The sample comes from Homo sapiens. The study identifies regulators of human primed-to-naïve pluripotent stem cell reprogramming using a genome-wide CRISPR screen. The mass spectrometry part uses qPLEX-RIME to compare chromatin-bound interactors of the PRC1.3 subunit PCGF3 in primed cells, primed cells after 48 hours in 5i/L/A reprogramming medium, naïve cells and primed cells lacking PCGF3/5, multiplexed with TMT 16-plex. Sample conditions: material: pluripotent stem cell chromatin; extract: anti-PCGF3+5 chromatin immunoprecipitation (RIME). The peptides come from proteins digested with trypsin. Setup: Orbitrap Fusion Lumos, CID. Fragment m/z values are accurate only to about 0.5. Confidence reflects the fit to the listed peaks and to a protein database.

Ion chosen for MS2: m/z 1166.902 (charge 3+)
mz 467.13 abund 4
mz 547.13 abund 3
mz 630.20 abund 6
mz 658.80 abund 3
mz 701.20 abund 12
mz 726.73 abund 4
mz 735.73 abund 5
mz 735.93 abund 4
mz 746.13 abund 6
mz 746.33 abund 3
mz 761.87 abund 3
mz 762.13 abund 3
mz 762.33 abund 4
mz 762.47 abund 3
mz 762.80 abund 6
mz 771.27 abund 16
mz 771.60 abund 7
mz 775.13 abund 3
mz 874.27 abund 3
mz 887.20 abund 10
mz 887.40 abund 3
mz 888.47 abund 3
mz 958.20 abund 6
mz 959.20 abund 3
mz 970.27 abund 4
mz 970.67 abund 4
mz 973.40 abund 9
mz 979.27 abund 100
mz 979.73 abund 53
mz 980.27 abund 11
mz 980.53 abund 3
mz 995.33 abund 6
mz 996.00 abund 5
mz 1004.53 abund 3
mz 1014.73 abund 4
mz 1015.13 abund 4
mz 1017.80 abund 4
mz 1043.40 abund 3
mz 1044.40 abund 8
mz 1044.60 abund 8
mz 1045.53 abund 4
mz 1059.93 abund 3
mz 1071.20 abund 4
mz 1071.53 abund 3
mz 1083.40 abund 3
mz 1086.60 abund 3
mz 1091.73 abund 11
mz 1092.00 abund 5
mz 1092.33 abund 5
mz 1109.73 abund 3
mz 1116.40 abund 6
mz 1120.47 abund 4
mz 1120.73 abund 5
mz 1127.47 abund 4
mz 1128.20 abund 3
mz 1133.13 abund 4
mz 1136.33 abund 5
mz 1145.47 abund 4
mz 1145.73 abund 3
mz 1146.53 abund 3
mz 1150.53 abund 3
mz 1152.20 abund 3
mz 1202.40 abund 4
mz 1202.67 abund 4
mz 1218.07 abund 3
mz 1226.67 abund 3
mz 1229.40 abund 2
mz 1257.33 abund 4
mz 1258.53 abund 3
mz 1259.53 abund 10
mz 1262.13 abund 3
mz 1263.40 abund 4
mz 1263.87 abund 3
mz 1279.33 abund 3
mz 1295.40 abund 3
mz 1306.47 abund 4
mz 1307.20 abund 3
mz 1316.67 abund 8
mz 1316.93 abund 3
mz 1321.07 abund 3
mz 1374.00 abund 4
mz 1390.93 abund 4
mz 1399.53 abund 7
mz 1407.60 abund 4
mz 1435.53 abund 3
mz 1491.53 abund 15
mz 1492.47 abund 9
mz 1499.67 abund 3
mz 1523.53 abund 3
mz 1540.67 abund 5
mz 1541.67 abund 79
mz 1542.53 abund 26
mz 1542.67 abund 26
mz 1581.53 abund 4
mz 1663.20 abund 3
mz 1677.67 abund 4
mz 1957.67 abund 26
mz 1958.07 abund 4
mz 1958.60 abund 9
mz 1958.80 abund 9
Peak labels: 630.20 = y4, 701.20 = y5 +A, 887.20 = y6 +W, 1116.40 = y9 +SAA, 1491.53 = y12 +PDY, 1957.67 = y17, 979.27 = y17 2+, 1043.40 = y19 2+ +GA, 1091.73 = y20 2+ +P, 1120.47 = y21 2+ +G, 1263.40 = y25 2+, 547.13 = b1 +(tmtpro)-K(glut), 746.33 = b3 +QA, 874.27 = b4 +Q, 973.40 = b5 +V, 1145.47 = b7 +AT, 1202.67 = b8 +G, 1259.53 = b9 +G, 1316.67 = b10 +G, 735.73 = b12 2+ +PG, 1541.67 = b13 +A, 771.27 = b13 2+, 1004.53 = b18 2+, 1399.53 = b25 2+, 1499.67 = b27 2+ +AE, 1127.47 = b7-H2O, 1492.47 = y12 iso1, 1542.53 = b13 iso1
Rank 1: (tmtpro)-K(glut)QAQVATGGGPGAPPGSQPDYSAAWAEYYR
Confidence in the match: 90%
Calculated monoisotopic mass: 3497.6813 Da | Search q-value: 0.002 | Protein: Far upstream element-binding protein 2 (KHSRP, Q92945) | Taxon: Homo sapiens